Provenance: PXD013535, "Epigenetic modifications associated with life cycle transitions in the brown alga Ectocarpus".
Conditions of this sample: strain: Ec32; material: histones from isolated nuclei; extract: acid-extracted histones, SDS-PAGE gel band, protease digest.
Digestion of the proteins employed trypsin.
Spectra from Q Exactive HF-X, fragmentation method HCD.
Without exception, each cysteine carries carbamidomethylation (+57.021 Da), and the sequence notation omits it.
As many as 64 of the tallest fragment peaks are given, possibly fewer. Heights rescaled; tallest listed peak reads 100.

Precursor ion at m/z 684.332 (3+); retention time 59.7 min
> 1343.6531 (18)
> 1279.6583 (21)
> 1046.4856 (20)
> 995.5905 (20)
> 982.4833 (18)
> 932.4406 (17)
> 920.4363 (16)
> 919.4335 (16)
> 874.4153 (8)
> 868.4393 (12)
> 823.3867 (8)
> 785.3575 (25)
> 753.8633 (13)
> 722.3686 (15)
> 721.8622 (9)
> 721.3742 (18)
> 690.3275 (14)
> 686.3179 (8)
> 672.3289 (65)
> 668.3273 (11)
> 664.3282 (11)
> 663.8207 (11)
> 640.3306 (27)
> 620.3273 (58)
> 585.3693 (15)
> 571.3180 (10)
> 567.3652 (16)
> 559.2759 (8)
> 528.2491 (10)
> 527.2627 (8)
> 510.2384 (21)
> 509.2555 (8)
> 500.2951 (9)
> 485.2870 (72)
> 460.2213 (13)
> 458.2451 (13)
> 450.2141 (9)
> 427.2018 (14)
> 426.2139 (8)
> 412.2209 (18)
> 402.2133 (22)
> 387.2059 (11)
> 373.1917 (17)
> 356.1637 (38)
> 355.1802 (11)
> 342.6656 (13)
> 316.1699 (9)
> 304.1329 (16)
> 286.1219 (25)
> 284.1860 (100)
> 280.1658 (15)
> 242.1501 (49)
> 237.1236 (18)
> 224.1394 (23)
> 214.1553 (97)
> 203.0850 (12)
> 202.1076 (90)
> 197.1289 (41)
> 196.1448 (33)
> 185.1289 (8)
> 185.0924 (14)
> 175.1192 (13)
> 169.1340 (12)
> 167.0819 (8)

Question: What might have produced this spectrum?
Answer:
- QIMATYPSLNFTPHQM[Oxidation]R (0.99)

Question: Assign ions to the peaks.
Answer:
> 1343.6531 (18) [y11+]
> 1279.6583 (21) [y11-CH4SO+]
> 1046.4856 (20) [y8+]
> 995.5905 (20) [unknown]
> 982.4833 (18) [y8-CH4SO+]
> 932.4406 (17) [y7+]
> 920.4363 (16) [unknown]
> 919.4335 (16) [unknown]
> 874.4153 (8) [b8-H2O+]
> 868.4393 (12) [y7-CH4SO+]
> 823.3867 (8) [unknown]
> 785.3575 (25) [unknown]
> 753.8633 (13) [y12++]
> 722.3686 (15) [y12-CH4SO++ M+1]
> 721.8622 (9) [y12-CH4SO++]
> 721.3742 (18) [y6-CH4SO+]
> 690.3275 (14) [b6-H2O+]
> 686.3179 (8) [unknown]
> 672.3289 (65) [y11++]
> 668.3273 (11) [unknown]
> 664.3282 (11) [y11-NH3++ M+1]
> 663.8207 (11) [y11-NH3++]
> 640.3306 (27) [y11-CH4SO++]
> 620.3273 (58) [y5-CH4SO+]
> 585.3693 (15) [unknown]
> 571.3180 (10) [unknown]
> 567.3652 (16) [unknown]
> 559.2759 (8) [unknown]
> 528.2491 (10) [b5-NH3+]
> 527.2627 (8) [b5-H2O+]
> 510.2384 (21) [unknown]
> 509.2555 (8) [unknown]
> 500.2951 (9) [unknown]
> 485.2870 (72) [unknown]
> 460.2213 (13) [int(NFTP)]
> 458.2451 (13) [unknown]
> 450.2141 (9) [y3+]
> 427.2018 (14) [b4-NH3+]
> 426.2139 (8) [b4-H2O+]
> 412.2209 (18) [int(PSLN)]
> 402.2133 (22) [unknown]
> 387.2059 (11) [unknown]
> 373.1917 (17) [b3+]
> 356.1637 (38) [b3-NH3+]
> 355.1802 (11) [b3-H2O+]
> 342.6656 (13) [y5++]
> 316.1699 (9) [int(IMA)]
> 304.1329 (16) [int(MAT)]
> 286.1219 (25) [int(MAT-H2O)]
> 284.1860 (100) [unknown]
> 280.1658 (15) [unknown]
> 242.1501 (49) [b2+]
> 237.1236 (18) [unknown]
> 224.1394 (23) [b2-H2O+]
> 214.1553 (97) [a2+]
> 203.0850 (12) [unknown]
> 202.1076 (90) [unknown]
> 197.1289 (41) [unknown]
> 196.1448 (33) [unknown]
> 185.1289 (8) [unknown]
> 185.0924 (14) [unknown]
> 175.1192 (13) [y1+]
> 169.1340 (12) [unknown]
> 167.0819 (8) [unknown]

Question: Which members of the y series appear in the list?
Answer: y1, y3, y5, y7, y8, y11 and y12.